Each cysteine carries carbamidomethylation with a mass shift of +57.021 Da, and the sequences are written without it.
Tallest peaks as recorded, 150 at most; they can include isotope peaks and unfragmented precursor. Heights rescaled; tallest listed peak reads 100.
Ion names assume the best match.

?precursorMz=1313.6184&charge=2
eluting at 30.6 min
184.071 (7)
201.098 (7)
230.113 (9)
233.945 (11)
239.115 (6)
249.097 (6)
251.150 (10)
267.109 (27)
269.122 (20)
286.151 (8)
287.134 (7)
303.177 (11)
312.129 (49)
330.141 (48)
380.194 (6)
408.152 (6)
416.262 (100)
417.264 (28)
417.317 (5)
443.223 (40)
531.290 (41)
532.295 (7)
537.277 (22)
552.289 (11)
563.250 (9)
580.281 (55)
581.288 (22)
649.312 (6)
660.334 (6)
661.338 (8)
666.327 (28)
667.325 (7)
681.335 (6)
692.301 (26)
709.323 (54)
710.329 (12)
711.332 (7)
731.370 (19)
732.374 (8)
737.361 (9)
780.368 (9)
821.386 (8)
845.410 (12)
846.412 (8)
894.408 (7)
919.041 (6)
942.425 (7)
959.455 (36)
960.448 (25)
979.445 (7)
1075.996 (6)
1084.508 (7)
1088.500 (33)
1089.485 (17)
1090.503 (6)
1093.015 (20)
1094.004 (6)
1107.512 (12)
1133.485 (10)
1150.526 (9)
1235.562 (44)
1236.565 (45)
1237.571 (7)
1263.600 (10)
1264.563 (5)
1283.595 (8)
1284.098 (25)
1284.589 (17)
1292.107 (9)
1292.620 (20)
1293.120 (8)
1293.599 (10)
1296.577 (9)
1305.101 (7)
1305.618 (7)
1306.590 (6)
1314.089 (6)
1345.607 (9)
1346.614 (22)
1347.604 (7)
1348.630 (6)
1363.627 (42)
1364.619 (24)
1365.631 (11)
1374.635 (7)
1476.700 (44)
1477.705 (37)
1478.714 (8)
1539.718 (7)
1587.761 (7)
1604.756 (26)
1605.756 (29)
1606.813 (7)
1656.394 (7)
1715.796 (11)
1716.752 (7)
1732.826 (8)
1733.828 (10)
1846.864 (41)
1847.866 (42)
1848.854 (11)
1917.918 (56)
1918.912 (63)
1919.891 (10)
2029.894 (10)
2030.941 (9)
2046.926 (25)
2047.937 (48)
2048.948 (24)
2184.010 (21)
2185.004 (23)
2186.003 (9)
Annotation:
y2 +QR 303.177
y3 +L 416.262
y4 +D 531.290
y5 +E 660.334
y6 +A 731.370
y7 +N 845.410
y8 +N 959.455
y9 +E 1088.500
y10 +F 1235.562
y11 +Q 1363.627
y12 +L 1476.700
y13 +Q 1604.756
y14 +Q 1732.826
y15 +N 1846.864
y16 +A 1917.918
y17 +E 2046.926
y18 +H 2184.010
b3 +[Carbamyl]-GTQ 330.141
b4 +L 443.223
b5 +H 580.281
b6 +E 709.323
b7 +A 780.368
b8 +N 894.408
b10 +QQ 1150.526
b11 +L 1263.600
y2-NH3 286.151
y8-NH3 942.425
y11-H2O 1345.607
y11-NH3 1346.614
y13-NH3 1587.761
y14-NH3 1715.796
y17-NH3 2029.894
b2-H2O 184.071
b3-H2O 312.129
b5-NH3 563.250
b6-NH3 692.301
b10-NH3 1133.485
b12-NH3 1374.635
a5 552.289
a6 681.335
precursor-NH3++ 1305.101
internal TQ 230.113
internal HE-CO 239.115
internal HE-H2O 249.097
internal LH 251.150
internal HE 267.109
internal LHE 380.194
y3 M+1 417.264
y4 M+1 532.295
b5 M+1 581.288
b6 M+1 710.329
b6 M+2 711.332
y6 M+1 732.374
y7 M+1 846.412
y10 M+1 1236.565
y10 M+2 1237.571
y11 M+1 1364.619
y11 M+2 1365.631
y12 M+1 1477.705
y12 M+2 1478.714
y13 M+1 1605.756
y14 M+1 1733.828
y15 M+1 1847.866
y15 M+2 1848.854
y16 M+1 1918.912
y17 M+1 2047.937
y17 M+2 2048.948
y18 M+1 2185.004
y18 M+2 2186.003
Hits:
1) [Carbamyl]-GTQLHEANQQLQFENNAEDLQR - firm
Molecular formula: C108H168N36O41 | Monoisotopic mass: 2625.2168 Da | Precursor mass error: +2.1 ppm | Matched intensity: 78% | Protein: Spectrin alpha chain, erythrocytic 1 (SPTA1, P02549) | Position in protein: 680-701 | Stretches of unproven order: G1-Q3, Q21-R22

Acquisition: Sample organism: Homo sapiens. Experimental condition: material: lung tissue; clinical group: adjacent non-tumor lung; method: label-free LC-MS/MS, Q Exactive, basic reversed-phase fractionation; fraction: bRPLC fraction 07. The protease used was trypsin. Fragmentation: HCD.